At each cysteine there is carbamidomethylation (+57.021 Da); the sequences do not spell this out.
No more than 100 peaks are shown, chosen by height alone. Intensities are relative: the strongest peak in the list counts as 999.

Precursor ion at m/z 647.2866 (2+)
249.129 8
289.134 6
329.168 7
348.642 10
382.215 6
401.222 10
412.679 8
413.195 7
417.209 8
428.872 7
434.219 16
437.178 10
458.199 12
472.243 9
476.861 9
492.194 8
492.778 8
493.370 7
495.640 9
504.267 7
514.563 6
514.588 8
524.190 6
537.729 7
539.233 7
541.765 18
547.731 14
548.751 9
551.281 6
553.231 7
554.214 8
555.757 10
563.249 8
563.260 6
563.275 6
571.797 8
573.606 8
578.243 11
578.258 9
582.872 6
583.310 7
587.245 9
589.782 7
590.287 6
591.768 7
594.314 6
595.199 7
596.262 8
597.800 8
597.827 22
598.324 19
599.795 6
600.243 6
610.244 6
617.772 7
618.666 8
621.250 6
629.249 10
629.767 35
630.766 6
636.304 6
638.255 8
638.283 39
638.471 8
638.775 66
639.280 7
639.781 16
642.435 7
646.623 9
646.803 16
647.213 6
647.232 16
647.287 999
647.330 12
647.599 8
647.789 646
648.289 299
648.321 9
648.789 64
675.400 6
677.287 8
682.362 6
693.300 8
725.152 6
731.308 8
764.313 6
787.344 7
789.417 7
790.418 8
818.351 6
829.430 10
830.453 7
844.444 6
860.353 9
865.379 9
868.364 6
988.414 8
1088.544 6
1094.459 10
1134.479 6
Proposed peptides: no confident match
Precursor neutral mass: 1292.559 Da

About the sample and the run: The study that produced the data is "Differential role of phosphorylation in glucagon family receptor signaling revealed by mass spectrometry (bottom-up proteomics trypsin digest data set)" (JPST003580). The biological material was derived from Homo sapiens. The study asks which C-terminal tail residues of glucagon-family class B1 GPCRs (GCGR, GIPR, GLP-1R) become phosphorylated after agonist stimulation. In this bottom-up dataset, HEK293-derived cells transiently expressing FLAG-tagged GCGR or GIPR were stimulated for 10 min with 1 µM native peptide agonist or DMSO vehicle. In a further GCGR experiment, cells were treated with a biotinylated agonist or antagonist and the receptor was enriched on streptavidin. Receptors were immunoprecipitated or enriched and digested with trypsin for phosphopeptide quantification. Sample conditions: strain: FreeStyle 293-F; material: cells; treatment: biotinylated GCGR antagonist; dose: 1 µM; time: 10 min. The digestion used trypsin.